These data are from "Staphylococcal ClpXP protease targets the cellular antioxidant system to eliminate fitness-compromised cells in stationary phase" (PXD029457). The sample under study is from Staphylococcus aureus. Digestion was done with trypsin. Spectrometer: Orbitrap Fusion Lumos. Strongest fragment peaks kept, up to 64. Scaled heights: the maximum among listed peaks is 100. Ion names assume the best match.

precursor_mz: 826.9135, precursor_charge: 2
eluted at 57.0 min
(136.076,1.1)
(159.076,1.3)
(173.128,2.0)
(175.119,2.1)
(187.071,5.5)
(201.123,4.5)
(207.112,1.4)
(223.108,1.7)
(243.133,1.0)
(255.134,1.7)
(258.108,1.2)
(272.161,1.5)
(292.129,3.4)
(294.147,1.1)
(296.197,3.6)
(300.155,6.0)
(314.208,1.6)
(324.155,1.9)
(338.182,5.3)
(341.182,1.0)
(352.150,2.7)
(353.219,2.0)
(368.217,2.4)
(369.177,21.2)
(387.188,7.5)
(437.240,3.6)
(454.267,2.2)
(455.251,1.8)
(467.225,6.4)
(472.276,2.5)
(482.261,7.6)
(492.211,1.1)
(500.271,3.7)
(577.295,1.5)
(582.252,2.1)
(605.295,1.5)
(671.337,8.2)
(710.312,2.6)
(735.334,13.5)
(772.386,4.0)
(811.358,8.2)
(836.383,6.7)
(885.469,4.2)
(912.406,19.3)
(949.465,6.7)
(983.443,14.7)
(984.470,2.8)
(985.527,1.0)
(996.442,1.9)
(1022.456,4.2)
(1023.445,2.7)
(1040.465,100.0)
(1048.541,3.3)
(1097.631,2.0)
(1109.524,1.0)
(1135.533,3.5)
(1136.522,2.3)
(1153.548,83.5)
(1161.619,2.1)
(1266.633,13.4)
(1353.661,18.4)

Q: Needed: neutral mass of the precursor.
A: 1651.812 Da. Working: subtract the proton mass 1.00728 from the m/z, then multiply by 2.

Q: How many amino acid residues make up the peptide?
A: Length: 15 residues.

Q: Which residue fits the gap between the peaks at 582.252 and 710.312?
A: Subtraction gives 128.060, which matches the residue mass of glutamine (Q) (128.059).

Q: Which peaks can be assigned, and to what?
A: 136.076: immonium Y; 159.076: a2; 173.128: int. IS-CO; 175.119: y1; 187.071: b2; 201.123: int. IS; 243.133: int. EI; 272.161: a3; 296.197: int. ISI-H2O; 300.155: b3; 314.208: int. ISI; 338.182: y2; 369.177: b4-H2O; 387.188: b4; 467.225: y3; 472.276: a5; 482.261: b5-H2O; 500.271: b5; 582.252: y4; 710.312: y5; 811.358: y6; 912.406: y7; 983.443: y8; 1022.456: y9-H2O; 1023.445: y9-NH3; 1040.465: y9; 1135.533: y10-H2O; 1136.522: y10-NH3; 1153.548: y10; 1266.633: y11; 1353.661: y12

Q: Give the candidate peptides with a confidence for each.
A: GEISIIGATTQDEYR
Assignment confidence: 0.99
Probable co-eluting peptide: AYGAELVLTPGSEAM(+15.99)K/2 at m/z 826.91, with 292.129: b3; 294.147: y2; 492.211: b5; 605.295: b6; 735.334: y7; 836.383: y8; 949.465: y9; 1048.541: y10; 1161.619: y11